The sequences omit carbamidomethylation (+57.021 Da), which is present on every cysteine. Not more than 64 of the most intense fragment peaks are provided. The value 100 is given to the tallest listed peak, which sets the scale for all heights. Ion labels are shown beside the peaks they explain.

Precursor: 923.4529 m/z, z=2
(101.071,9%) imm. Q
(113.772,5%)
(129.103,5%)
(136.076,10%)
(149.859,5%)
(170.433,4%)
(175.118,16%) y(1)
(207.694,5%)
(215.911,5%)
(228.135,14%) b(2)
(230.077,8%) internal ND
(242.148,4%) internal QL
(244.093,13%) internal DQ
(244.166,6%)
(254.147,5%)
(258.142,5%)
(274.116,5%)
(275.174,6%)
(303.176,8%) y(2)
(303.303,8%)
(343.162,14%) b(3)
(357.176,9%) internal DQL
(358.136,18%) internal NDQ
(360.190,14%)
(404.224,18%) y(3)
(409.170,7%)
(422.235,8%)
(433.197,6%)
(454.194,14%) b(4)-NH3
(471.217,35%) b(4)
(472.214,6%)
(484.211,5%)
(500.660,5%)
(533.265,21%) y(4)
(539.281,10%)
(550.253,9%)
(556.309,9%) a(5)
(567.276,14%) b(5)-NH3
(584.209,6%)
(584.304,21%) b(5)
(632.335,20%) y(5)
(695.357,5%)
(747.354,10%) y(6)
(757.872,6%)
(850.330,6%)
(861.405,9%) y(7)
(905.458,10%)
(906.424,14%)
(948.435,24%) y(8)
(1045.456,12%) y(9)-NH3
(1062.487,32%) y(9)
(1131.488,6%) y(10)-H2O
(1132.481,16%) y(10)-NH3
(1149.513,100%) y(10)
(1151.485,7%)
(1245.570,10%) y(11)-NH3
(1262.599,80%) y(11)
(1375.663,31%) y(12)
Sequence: LNDQLLSNSNDVETQR (very high)
Mods: none
Elemental formula: C74H124N24O31
Monoisotopic mass: 1844.8864 Da
Explained intensity: 75%
Observed mass: 1844.891 Da

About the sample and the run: Peptides were generated by digestion with trypsin. The fragmentation method was HCD.